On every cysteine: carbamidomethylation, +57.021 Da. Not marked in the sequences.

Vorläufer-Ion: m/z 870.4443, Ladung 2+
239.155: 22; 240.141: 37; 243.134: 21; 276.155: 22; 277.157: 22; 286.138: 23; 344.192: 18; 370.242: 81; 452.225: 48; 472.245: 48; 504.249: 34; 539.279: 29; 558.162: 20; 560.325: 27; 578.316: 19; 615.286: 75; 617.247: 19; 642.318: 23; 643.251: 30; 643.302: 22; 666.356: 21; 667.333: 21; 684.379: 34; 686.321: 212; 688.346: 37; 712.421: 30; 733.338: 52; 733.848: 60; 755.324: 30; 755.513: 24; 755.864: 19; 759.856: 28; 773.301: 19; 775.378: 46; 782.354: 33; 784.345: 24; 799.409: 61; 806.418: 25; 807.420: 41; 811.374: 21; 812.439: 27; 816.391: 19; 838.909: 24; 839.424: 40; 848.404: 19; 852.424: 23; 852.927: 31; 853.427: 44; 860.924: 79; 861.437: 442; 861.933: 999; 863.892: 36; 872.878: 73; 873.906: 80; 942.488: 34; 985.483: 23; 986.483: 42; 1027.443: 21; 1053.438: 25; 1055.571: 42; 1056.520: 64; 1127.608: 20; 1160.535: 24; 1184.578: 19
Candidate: QKIGEQAWIAYYNR (0.99)
Molecular formula: C80H118N22O22; Theoretical neutral mass: 1738.8791 Da; Error: -2.9 ppm; Intensity explained: 58%; Bond coverage: 9 of 13; Protein match: Starch-binding associating with outer membrane (SAMN02927916_3563, A0ABY0LZJ9); Residues: 407-420; Order not fixed by the main ion series: K2-I3, G4-E5, Y12-R14
Peak identities:
239.155: 22 [unassigned]; 240.141: 37 [unassigned]; 243.134: 21 [unassigned]; 276.155: 22 [unassigned]; 277.157: 22 [unassigned]; 286.138: 23 [unassigned]; 344.192: 18 [unassigned]; 370.242: 81 [b3]; 452.225: 48 [y3]; 472.245: 48 [unassigned]; 504.249: 34 [unassigned]; 539.279: 29 [b5-NH3]; 558.162: 20 [unassigned]; 560.325: 27 [unassigned]; 578.316: 19 [unassigned]; 615.286: 75 [y4]; 617.247: 19 [unassigned]; 642.318: 23 [unassigned]; 643.251: 30 [unassigned]; 643.302: 22 [unassigned]; 666.356: 21 [b6-H2O]; 667.333: 21 [b6-NH3]; 684.379: 34 [unassigned]; 686.321: 212 [y5]; 688.346: 37 [unassigned]; 712.421: 30 [unassigned]; 733.338: 52 [unassigned]; 733.848: 60 [y12-NH3^2]; 755.324: 30 [unassigned]; 755.513: 24 [unassigned]; 755.864: 19 [unassigned]; 759.856: 28 [unassigned]; 773.301: 19 [unassigned]; 775.378: 46 [unassigned]; 782.354: 33 [unassigned]; 784.345: 24 [unassigned]; 799.409: 61 [y6]; 806.418: 25 [y13^2]; 807.420: 41 [unassigned]; 811.374: 21 [unassigned]; 812.439: 27 [unassigned]; 816.391: 19 [unassigned]; 838.909: 24 [unassigned]; 839.424: 40 [unassigned]; 848.404: 19 [unassigned]; 852.424: 23 [unassigned]; 852.927: 31 [unassigned]; 853.427: 44 [unassigned]; 860.924: 79 [unassigned]; 861.437: 442 [p-H2O^2]; 861.933: 999 [p-NH3^2]; 863.892: 36 [unassigned]; 872.878: 73 [unassigned]; 873.906: 80 [unassigned]; 942.488: 34 [unassigned]; 985.483: 23 [y7]; 986.483: 42 [unassigned]; 1027.443: 21 [unassigned]; 1053.438: 25 [unassigned]; 1055.571: 42 [unassigned]; 1056.520: 64 [y8]; 1127.608: 20 [unassigned]; 1160.535: 24 [unassigned]; 1184.578: 19 [y9]

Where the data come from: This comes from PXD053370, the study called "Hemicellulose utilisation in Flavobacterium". Species: Flavobacterium sp. F52. The protease used was trypsin. The peptides were measured on Orbitrap Fusion.